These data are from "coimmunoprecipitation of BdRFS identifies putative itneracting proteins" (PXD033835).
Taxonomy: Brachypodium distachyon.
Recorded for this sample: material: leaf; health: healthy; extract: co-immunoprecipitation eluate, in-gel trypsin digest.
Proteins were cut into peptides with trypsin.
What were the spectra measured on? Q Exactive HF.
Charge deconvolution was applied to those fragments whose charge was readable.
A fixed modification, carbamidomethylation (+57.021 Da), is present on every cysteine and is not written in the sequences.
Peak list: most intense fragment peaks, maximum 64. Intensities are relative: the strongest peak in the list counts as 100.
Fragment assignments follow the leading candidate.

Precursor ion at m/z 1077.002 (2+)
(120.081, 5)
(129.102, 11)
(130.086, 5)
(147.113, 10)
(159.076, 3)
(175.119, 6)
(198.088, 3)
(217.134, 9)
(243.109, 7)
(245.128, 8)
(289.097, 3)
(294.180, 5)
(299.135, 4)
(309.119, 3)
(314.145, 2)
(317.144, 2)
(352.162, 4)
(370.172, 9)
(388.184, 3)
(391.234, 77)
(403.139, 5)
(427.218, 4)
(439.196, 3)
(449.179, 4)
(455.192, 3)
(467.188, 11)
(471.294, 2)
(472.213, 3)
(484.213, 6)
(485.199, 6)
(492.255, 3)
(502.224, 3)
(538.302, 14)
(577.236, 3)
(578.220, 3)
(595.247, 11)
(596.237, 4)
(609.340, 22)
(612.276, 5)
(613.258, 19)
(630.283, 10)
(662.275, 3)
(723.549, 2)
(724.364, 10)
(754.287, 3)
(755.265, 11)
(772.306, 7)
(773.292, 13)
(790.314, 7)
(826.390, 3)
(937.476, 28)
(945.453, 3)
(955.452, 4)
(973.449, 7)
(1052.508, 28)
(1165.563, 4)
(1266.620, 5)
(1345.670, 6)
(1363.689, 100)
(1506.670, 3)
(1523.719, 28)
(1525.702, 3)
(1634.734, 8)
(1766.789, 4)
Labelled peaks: imm F at 120.081, y1-H2O at 129.102, y1-NH3 at 130.086, y1 at 147.113, b2 at 159.076, b3-H2O at 198.088, int. FP-CO at 217.134, int. NQ at 243.109, int. FP at 245.128, int. QC at 289.097, y2 at 294.180, b4-H2O at 299.135, int. ANQ at 314.145, b4 at 317.144, b5-H2O at 370.172, b5 at 388.184, y3 at 391.234, int. NQC at 403.139, int. PTID at 427.218, b6-H2O at 484.213, b6-NH3 at 485.199, b6 at 502.224, y4 at 538.302, y5 at 609.340, b7-H2O at 612.276, b7-NH3 at 613.258, b7 at 630.283, y6 at 724.364, b8-H2O at 772.306, b8-NH3 at 773.292, b8 at 790.314, y15++ at 826.390, y9 at 937.476, y10 at 1052.508, y13-H2O at 1345.670, y13 at 1363.689, y14 at 1523.719
Call: GTGTANQCPTIDGGVDAFPFK (confidence 0.99)
Mods: only the fixed ones
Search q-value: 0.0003
Protein: 33 kDa subunit of oxygen evolving system of photosystem II (LOC100827507, I1H3F3)
Protein's organism: Brachypodium distachyon
Observed mass: 2151.989 Da
Residues whose order the peaks leave open: G1-T2, G3-T4, P9-I11, G13-V15